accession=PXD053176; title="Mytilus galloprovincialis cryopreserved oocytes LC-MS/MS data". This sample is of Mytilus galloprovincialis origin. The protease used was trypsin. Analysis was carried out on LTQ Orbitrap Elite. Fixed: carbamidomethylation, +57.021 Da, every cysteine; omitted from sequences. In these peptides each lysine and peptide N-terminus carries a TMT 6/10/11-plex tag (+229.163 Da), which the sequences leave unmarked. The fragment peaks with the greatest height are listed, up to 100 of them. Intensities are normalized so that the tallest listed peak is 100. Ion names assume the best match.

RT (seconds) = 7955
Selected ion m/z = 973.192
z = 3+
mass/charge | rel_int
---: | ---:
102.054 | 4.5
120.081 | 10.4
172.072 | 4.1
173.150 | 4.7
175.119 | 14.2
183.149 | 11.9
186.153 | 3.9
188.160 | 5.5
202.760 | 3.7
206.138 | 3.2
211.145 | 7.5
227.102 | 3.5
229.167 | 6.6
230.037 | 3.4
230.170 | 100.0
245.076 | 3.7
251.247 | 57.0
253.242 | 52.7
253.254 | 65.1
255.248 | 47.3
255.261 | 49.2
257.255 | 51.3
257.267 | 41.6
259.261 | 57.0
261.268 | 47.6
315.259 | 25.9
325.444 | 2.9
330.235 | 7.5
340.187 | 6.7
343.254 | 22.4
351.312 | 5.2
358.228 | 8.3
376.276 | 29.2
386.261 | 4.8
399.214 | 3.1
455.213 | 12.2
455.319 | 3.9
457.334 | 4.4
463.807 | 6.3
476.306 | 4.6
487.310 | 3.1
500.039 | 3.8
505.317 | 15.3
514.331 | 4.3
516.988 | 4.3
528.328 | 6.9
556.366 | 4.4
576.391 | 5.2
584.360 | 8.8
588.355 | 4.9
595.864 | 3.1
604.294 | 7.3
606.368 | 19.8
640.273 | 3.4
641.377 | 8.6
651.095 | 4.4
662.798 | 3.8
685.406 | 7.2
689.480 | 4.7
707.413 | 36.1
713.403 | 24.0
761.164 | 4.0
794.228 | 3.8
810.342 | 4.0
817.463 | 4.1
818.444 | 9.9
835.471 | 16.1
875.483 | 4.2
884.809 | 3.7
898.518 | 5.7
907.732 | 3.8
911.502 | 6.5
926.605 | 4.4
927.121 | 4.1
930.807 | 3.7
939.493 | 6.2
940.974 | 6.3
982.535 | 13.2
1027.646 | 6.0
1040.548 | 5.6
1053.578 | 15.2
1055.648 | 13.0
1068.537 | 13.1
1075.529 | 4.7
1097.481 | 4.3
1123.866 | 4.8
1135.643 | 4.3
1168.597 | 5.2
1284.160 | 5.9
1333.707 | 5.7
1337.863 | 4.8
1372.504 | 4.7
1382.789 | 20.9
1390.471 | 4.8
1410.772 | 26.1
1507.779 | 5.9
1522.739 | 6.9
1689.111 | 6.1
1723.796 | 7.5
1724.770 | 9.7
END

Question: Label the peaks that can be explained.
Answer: 376.276 is y1 +K; 505.317 is y2 +E; 606.368 is y3 +T; 707.413 is y4 +T; 835.471 is y5 +Q; 982.535 is y6 +F; 1053.578 is y7 +A; 1168.597 is y8 +D; 1507.779 is y11 +PLE; 343.254 is b1 +L; 926.605 is b4 +PKE; 463.807 is b4++; 1055.648 is b5 +E; 528.328 is b5++; 641.377 is b7++ +PE; 875.483 is b11++; 487.310 is y2-H2O; 588.355 is y3-H2O; 817.463 is y5-H2O; 818.444 is y5-NH3; 315.259 is a1; 340.187 is EPL internal; 455.213 is PLED internal; 584.360 is PKE internal; 713.403 is PKEE internal; 939.493 is PKEEPE internal; 102.054 is Imm-E; 120.081 is Imm-F; 230.170 is intact tag

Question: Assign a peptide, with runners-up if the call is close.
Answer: LPKEEPEEPLEDAFQTTEK
Match probability: 99%
Alternative assignments: none

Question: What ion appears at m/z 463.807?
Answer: The ion at m/z 463.807 is b4++, corresponding to the first 4 residues (LPKE), charge 2+.

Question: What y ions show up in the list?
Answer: y1, y2, y3, y4, y5, y6, y7, y8 and y11.